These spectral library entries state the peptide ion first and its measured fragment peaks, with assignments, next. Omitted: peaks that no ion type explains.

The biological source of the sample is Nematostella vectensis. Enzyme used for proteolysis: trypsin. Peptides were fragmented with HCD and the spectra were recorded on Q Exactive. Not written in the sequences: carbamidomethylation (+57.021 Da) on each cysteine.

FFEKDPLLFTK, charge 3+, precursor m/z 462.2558
120.081: 100 immonium F
129.102: 26 y1-H2O+
147.112: 15 y1+
508.314: 13 y4+
248.161: 13 y2+
267.149: 12 a2+
395.230: 10 y3+
718.447: 9 y6+
130.086: 8 y1-NH3+
183.149: 6 internal-PL-CO
667.311: 5 b5+
230.150: 5 y2-H2O+
249.122: 5 internal-FT
102.055: 5 immonium E
233.165: 4 internal-LF-CO
373.173: 4 internal-EKD
211.144: 4 internal-PL
520.240: 4 internal-FEKD
261.160: 4 internal-LF
295.144: 3 b2+
536.805: 3 y9-H2O++
764.363: 3 b6+
619.342: 3 y10++
833.470: 3 y7+
Est. probability: 99%

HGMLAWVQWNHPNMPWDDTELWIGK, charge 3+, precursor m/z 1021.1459
317.219: 100 y3+
1360.647: 92 b11+
1223.563: 67 b10+
851.891: 67 b14++
308.118: 63 b3-H2O+
326.128: 62 b3+
1702.784: 61 b14+
1359.651: 55 y11+
503.298: 54 y4+
510.249: 52 b5+
1701.794: 48 y14+
439.213: 46 b4+
1280.073: 44 b21++
795.386: 39 b7+
696.327: 34 b6+
1276.596: 31 y20++
851.389: 30 y14++
923.459: 28 b8+
846.468: 28 y7+
212.103: 26 internal-PN
786.378: 25 b13++
1015.472: 24 parent-NH3+++
1463.178: 23 y24++ isotope
1050.970: 20 b17++
1109.528: 18 b9+
300.170: 12 internal-LW
1368.663: 12 y22++
1462.681: 11 y24++
514.193: 11 internal-PWDD
1215.016: 11 b20-NH3++
1076.526: 10 y9+
272.175: 10 internal-LW-CO
1205.550: 9 b10-H2O+
1183.556: 9 y19++
Est. probability: 99%